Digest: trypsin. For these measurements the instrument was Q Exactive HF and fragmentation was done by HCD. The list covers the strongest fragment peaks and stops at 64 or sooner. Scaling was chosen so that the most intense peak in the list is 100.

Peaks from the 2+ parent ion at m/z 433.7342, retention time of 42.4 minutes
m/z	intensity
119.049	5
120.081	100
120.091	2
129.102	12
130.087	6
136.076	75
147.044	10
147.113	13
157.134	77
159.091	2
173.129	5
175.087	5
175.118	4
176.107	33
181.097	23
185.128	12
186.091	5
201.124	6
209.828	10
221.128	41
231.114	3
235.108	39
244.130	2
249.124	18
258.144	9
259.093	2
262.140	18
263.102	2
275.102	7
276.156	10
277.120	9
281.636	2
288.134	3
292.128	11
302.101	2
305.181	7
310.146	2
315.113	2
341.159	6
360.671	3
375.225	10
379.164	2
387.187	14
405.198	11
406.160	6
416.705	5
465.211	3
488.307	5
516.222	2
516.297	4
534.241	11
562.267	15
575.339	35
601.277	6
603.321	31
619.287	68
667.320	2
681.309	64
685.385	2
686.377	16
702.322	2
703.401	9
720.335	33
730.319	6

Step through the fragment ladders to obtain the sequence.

Precursor at m/z 433.7342 and 2+, hence neutral mass 865.454 Da.

y series, read from the C-terminus, beginning at water plus a proton (19.018):
y1 147.113: +128.095 = K
y2 262.140: +115.027 = D
y3 375.225: +113.085 = L/I
y4 488.307: +113.082 = L/I
y5 575.339: +87.032 = S
y6 703.401: +128.062 = Q
Remaining mass between the last y ion and MH+: 163.06 = Y

For the b series, read from the N-terminus and start from a proton (1.007):
b2 292.128: +291.121 = maybe Q + Y; order not shown
b3 379.164: +87.036 = S

Peptide: YQSLIDK | calculated mass: 865.455 Da. The steps do not tell L from I, so the letters chosen there are not shown by the ladders.

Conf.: 99%
Explained peaks: {"y1-H2O": 129.102, "y1-NH3": 130.087, "imm Y": 136.076, "y1": 147.113, "y2-H2O": 244.130, "y2": 262.140, "b2-NH3": 275.102, "b2": 292.128, "y3": 375.225, "b3": 379.164, "y4": 488.307, "y5": 575.339, "y6-H2O": 685.385, "y6-NH3": 686.377, "y6": 703.401}